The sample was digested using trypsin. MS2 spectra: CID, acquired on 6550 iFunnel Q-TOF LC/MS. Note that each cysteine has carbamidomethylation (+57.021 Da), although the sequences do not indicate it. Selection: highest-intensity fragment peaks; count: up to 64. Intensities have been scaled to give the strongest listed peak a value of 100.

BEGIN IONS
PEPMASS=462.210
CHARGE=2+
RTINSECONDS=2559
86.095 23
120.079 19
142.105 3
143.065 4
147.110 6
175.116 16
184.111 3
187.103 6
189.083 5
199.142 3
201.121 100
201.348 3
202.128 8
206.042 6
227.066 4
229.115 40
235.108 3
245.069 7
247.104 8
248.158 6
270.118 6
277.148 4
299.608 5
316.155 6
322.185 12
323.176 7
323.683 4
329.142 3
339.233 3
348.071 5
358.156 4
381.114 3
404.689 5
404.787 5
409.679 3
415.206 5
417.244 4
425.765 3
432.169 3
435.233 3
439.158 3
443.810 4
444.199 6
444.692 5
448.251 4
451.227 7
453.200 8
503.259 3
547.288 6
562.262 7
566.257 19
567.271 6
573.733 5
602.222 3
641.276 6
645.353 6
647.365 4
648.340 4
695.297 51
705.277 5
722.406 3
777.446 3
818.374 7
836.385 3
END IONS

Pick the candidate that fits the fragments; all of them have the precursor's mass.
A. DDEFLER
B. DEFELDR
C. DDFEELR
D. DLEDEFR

The peptide is DLEDEFR (D).

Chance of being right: 99%
Assignments: {"a2": 201.121, "y5": 695.297, "b2": 229.115, "immonium L/I": 86.095, "y4": 566.257, "immonium F": 120.079, "y1": 175.116, "y2": 322.185, "p-H2O²⁺": 453.200, "y3": 451.227, "y6²⁺": 404.689, "b3": 358.156, "b5": 602.222}